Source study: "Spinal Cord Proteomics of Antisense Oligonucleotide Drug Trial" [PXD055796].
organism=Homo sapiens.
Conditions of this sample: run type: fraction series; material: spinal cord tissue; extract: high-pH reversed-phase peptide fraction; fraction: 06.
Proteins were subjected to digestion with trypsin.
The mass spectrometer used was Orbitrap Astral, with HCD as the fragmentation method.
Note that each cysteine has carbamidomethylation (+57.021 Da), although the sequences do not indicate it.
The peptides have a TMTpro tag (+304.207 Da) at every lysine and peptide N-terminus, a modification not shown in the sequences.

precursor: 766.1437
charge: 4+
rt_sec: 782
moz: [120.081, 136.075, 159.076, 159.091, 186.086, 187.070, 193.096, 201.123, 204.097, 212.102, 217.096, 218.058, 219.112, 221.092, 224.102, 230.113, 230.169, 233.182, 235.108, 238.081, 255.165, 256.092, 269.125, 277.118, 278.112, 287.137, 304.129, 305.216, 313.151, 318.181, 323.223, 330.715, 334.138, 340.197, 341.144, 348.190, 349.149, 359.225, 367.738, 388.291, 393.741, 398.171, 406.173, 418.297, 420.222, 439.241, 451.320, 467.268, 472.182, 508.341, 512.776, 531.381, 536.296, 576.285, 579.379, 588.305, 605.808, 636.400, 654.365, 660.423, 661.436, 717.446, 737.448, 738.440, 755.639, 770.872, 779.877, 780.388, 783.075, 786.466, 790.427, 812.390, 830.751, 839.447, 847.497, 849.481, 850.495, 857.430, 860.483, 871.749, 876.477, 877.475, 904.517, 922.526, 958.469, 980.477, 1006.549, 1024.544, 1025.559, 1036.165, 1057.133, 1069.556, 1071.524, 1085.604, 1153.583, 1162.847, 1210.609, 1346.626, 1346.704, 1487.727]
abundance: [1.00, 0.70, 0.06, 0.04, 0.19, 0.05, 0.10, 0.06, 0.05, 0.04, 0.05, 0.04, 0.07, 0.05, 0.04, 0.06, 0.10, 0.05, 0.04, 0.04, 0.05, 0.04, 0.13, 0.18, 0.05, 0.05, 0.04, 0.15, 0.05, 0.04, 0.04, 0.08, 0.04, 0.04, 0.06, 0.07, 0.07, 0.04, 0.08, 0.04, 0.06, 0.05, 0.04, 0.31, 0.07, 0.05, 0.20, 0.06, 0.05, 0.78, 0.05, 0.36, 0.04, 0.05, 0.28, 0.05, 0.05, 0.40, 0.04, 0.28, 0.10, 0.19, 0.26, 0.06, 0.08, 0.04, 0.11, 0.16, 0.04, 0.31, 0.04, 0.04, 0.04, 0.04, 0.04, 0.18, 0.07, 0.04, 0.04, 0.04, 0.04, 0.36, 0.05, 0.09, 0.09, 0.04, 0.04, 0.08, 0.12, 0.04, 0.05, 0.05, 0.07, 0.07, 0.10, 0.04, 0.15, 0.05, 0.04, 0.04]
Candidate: LIEGCFEGYNATVFAYGQTGAGK
Assignment confidence: 99%
Molecular formula: C126[13C]14H211N29[15N]4O41S
Calculated monoisotopic mass: 3060.5512 Da
Error: -1.8 ppm
Bonds covered: 15 of 22
Protein: Kinesin-like protein KIF21A (KIF21A, Q7Z4S6)
Position in protein: 72-94
Organism: Homo sapiens
Order not shown by the fragments: Y9-N10, A11-Y16, G17-Q18
Annotation: 120.081 = F immonium | 136.075 = Y immonium | 159.076 = internal-TG | 186.086 = internal-NA | 187.070 = internal-EG | 193.096 = internal-GY-CO | 201.123 = internal-TV | 212.102 = internal-QT-H2O | 218.058 = internal-GC | 219.112 = internal-FA | 221.092 = internal-GY | 230.113 = internal-QT | 235.108 = internal-AY | 269.125 = internal-NAT-H2O | 277.118 = internal-FE | 278.112 = internal-YN | 287.137 = internal-NAT | 305.216 = tag ion | 318.181 = internal-VFA | 334.138 = internal-FEG | 348.190 = internal-TVF | 349.149 = internal-YNA | 406.173 = internal-GYNA | 418.297 = b1 | 451.320 = y1 | 508.341 = y2 | 531.381 = b2 | 579.379 = y3 | 636.400 = y4 | 660.423 = b3 | 717.446 = b4 | 737.448 = y5 | 847.497 = y6-H2O | 849.481 = a5 | 877.475 = b5 | 904.517 = y7-H2O | 922.526 = y7 | 1024.544 = b6 | 1153.583 = b7 | 1210.609 = b8 | 1487.727 = b10